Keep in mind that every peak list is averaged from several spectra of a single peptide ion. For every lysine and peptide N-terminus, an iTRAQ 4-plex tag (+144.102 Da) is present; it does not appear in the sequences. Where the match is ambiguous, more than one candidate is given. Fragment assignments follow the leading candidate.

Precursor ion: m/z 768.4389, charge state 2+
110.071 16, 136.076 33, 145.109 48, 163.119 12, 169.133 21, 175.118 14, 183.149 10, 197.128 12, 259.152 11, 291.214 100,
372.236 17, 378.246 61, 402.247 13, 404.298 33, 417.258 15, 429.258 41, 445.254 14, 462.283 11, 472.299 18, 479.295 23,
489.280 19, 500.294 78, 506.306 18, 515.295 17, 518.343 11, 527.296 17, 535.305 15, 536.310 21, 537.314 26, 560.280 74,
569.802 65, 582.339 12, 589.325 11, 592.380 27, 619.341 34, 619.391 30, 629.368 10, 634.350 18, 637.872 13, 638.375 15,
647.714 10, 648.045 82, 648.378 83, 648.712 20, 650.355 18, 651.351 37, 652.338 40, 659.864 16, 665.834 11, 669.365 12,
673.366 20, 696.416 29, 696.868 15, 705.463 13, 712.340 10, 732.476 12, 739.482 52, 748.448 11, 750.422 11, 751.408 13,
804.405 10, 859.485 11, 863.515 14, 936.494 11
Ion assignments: 291.214: y1 +K, 378.246: y2 +S, 506.306: y3 +Q, 619.391: y4 +L, 732.476: y5 +I, 863.515: y6 +M, 445.254: b3 +SNV, 560.280: b4 +D, 673.366: b5 +I, 804.405: b6 +M, 489.280: y3-NH3, 537.314: y8-H2O^2, 417.258: a3, 145.109: intact tag
Peptide matches:
1. SNVDIMILQSK (0.99)
Mods: only the fixed ones
Monoisotopic mass: 1534.8632 Da
Bonds covered: 8 of 10
Order not fixed by the main ion series: S1-V3

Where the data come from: Organism: Plasmodium falciparum. Acquired with HCD fragmentation.